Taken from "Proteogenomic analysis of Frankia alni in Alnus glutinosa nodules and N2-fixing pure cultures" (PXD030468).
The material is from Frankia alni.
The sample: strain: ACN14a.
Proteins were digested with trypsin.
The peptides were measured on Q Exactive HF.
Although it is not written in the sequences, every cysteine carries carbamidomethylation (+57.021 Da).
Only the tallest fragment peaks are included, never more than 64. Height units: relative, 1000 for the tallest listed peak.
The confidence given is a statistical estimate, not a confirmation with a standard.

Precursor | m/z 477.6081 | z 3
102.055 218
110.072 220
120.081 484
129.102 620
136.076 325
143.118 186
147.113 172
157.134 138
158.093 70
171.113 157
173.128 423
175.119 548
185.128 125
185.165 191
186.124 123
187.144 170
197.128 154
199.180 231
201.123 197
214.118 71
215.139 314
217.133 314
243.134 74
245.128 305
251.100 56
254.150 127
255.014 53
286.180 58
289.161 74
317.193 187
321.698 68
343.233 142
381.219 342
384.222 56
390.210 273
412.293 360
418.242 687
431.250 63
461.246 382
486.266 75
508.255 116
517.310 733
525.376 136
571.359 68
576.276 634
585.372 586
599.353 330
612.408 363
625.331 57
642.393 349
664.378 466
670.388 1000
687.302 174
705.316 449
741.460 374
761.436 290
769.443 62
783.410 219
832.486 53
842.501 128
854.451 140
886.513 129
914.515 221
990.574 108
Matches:
#1 LRESLAPFVTAAR, probability 99%
PTMs: none | Calculated mass: 1429.8041 Da | Backbone bonds with an ion: 8 of 12 | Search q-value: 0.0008 | Protein: Lysyl tRNA synthetase-like protein (FRAAL5690, Q0RDZ4) | Location: 43-55 | Taxon: Frankia alni | Neutral mass: 1429.802 Da | Residues whose order the peaks leave open: L1-S4
Fragment assignments:
102.055 218 [imm(E)]
110.072 220 [unknown]
120.081 484 [imm(F)]
129.102 620 [unknown]
136.076 325 [unknown]
143.118 186 [unknown]
147.113 172 [unknown]
157.134 138 [unknown]
158.093 70 [y1-NH3]
171.113 157 [unknown]
173.128 423 [unknown]
175.119 548 [y1]
185.128 125 [unknown]
185.165 191 [unknown]
186.124 123 [unknown]
187.144 170 [unknown]
197.128 154 [unknown]
199.180 231 [unknown]
201.123 197 [unknown]
214.118 71 [unknown]
215.139 314 [unknown]
217.133 314 [unknown]
243.134 74 [unknown]
245.128 305 [unknown]
251.100 56 [unknown]
254.150 127 [unknown]
255.014 53 [unknown]
286.180 58 [unknown]
289.161 74 [unknown]
317.193 187 [y3]
321.698 68 [unknown]
343.233 142 [unknown]
381.219 342 [y7^2]
384.222 56 [b7^2]
390.210 273 [unknown]
412.293 360 [unknown]
418.242 687 [y4]
431.250 63 [unknown]
461.246 382 [unknown]
486.266 75 [b4]
508.255 116 [unknown]
517.310 733 [y5]
525.376 136 [unknown]
571.359 68 [a5]
576.276 634 [unknown]
585.372 586 [unknown]
599.353 330 [b5]
612.408 363 [unknown]
625.331 57 [unknown]
642.393 349 [a6]
664.378 466 [y6]
670.388 1000 [b6]
687.302 174 [unknown]
705.316 449 [unknown]
741.460 374 [unknown]
761.436 290 [y7]
769.443 62 [unknown]
783.410 219 [unknown]
832.486 53 [unknown]
842.501 128 [unknown]
854.451 140 [unknown]
886.513 129 [a8]
914.515 221 [b8]
990.574 108 [unknown]